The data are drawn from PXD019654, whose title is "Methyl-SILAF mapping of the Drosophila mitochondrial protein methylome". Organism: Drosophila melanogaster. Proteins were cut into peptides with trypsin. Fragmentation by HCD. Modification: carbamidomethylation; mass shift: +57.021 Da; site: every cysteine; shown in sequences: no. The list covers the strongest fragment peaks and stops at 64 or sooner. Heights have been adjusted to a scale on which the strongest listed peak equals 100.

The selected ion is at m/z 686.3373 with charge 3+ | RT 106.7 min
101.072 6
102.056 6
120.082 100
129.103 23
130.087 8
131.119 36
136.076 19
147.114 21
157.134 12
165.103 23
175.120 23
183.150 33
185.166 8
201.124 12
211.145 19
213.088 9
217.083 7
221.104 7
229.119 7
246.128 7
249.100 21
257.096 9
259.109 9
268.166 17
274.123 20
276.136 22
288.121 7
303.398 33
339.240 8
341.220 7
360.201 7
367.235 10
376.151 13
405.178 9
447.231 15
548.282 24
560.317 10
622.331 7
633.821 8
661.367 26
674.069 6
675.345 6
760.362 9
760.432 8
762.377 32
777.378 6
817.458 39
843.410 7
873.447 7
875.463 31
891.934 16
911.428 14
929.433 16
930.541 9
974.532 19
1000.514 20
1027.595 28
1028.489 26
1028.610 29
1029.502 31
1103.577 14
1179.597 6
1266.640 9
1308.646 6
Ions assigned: immonium F = 120.082, y6 = 762.377, y7 = 875.463, y1 = 175.120, b2 = 276.136, y8 = 974.532, immonium Y = 136.076, y9 = 1103.577, y4 = 560.317, b2-NH3 = 259.109, y10 = 1266.640, b3 = 405.178, y10 2+ = 633.821, int(SEA) = 288.121, immonium Q = 101.072, y13 2+ = 777.378, immonium E = 102.056, y5 = 675.345
Plausible peptides:
#1 FQEVSEAYEVLSDEQKR (prob. 99%)
Formula: C89H137N23O33; Calculated mass: 2055.9749 Da; Precursor mass error: +7.4 ppm; Backbone bonds with an ion: 11 of 16; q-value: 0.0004; Observed mass: 2055.990 Da
Likely co-fragmented peptide: LDADREAASVPLGVLTSGQR, 3+, precursor 685.70. Ions: b2 = 229.119, y3 = 360.201, y4 = 447.231, y5 = 548.282, y6 = 661.367, y7 = 760.432, y8 = 817.458, b9 = 929.433, y9 = 930.541, y10 = 1027.595